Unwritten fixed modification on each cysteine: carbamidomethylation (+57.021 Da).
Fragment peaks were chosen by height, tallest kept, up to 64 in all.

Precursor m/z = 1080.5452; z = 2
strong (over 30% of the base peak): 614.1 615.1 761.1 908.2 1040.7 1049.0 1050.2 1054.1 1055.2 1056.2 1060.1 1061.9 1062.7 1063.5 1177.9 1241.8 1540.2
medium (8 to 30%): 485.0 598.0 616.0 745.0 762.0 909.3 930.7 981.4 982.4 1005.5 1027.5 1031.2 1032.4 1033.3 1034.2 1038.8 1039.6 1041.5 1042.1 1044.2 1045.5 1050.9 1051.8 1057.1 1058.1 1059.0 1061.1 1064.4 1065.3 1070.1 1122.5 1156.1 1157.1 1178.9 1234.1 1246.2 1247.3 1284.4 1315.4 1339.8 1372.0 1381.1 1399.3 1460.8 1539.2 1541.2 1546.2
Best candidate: VVTFSSPSAQTFFFPVEGGR
Probability: 90%
Elemental formula: C101H146N24O29; Precursor error: +3.3 ppm; Explained intensity: 19%; Measured neutral mass: 2159.076 Da; Order taken from the database: F4-A9, Q10-F12, P15-R20
Peak annotations:
614.1: y6
615.1: y6+i
761.1: y7
762.0: y7+i
908.2: y8
909.3: y8+i
930.7: y17^2
981.4: y18^2
1284.4: y11
1399.3: b13

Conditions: Untargeted LC-MS runs of samples labelled Opuntia (prickly pear cactus), in two groups coded E and EndoR that were acquired on different occasions. Protein digestion was performed with trypsin. Fragmentation mode: CID. Low-resolution MS/MS; allow 0.5 m/z on fragment masses.